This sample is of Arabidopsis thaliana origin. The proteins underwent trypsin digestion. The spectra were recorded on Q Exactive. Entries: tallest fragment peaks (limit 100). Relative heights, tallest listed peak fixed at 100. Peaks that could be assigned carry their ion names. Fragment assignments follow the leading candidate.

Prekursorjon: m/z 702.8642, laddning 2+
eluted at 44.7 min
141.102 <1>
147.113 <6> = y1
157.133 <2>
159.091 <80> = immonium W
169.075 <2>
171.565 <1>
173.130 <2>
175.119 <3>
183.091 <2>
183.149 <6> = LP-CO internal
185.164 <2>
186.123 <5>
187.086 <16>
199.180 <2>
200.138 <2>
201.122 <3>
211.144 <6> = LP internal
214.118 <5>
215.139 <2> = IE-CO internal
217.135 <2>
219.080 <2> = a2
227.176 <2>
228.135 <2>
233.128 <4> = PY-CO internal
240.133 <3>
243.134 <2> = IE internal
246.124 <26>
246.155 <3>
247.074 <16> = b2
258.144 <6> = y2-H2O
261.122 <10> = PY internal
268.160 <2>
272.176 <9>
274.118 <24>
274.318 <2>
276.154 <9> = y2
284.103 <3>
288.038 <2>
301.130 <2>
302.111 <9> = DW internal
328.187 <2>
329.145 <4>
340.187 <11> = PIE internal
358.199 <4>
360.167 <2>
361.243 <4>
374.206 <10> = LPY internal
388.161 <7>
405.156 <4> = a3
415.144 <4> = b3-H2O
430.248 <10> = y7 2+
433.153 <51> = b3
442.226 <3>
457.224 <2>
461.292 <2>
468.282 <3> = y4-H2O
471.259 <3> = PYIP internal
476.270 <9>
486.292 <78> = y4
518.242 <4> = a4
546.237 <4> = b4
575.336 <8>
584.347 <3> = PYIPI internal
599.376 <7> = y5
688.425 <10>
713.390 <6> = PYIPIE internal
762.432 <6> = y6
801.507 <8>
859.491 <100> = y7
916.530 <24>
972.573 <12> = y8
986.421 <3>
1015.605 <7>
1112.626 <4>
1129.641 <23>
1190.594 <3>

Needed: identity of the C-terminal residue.
K, lysine.

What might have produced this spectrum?
1. MDWLPYIPIEK (very strong, 99%)
Probably co-isolated: SWNVDILVDTIK/2 at m/z 701.88, with b2 274.118, y3 361.243, b3 388.161, y4 476.270, y5 575.336, y6 688.425, y7 801.507, y8 916.530, y9 1015.605, y10 1129.641